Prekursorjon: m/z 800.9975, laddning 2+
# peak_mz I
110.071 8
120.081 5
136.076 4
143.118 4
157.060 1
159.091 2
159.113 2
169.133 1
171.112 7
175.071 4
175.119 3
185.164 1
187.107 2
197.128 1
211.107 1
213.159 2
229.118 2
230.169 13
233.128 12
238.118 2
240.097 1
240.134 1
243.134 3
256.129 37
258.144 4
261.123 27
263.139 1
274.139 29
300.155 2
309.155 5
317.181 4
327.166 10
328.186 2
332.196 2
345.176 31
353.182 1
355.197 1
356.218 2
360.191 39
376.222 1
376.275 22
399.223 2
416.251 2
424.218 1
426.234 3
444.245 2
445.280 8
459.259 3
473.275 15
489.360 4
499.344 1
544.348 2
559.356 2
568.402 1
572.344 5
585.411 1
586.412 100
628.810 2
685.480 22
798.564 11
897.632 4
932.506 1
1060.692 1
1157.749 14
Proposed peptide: SSVAVPYVIVPLK[TMT6plex]
Est. probability: 0.99
Calculated monoisotopic mass: 1599.9803 Da
Share of listed intensity explained: 88%
Cleavages seen: 11 of 12
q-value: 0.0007
Observed mass: 1599.980 Da
Order not shown by the fragments: none
Peak labels: 136.076 = immonium Y; 143.118 = internal-VA-CO; 157.060 = b2-H2O; 159.113 = internal-SV-CO; 169.133 = internal-VP-CO; 171.112 = internal-VA; 175.071 = b2; 185.164 = internal-VI-CO; 187.107 = internal-SV; 197.128 = internal-VP; 213.159 = internal-VI; 230.169 = intact tag; 233.128 = internal-PY-CO; 240.134 = internal-SVA-H2O; 256.129 = b3-H2O; 258.144 = internal-SVA; 261.123 = internal-PY; 263.139 = internal-YV; 274.139 = b3; 317.181 = a4; 327.166 = b4-H2O; 345.176 = b4; 360.191 = internal-VPY; 376.222 = internal-YVI; 376.275 = y1; 416.251 = a5; 426.234 = b5-H2O; 444.245 = b5; 459.259 = internal-VPYV; 473.275 = internal-PYVI; 489.360 = y2; 568.402 = y3-H2O; 572.344 = internal-PYVIV; 586.412 = y3; 685.480 = y4; 798.564 = y5; 897.632 = y6; 1060.692 = y7; 1157.749 = y8

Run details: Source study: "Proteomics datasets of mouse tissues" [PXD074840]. The sample derives from Mus musculus. Sample details: strain: C57BL/6N; sex: male and female mixed in TMT set. Proteolytic enzyme: trypsin. Acquisition: HCD on Orbitrap Exploris 240.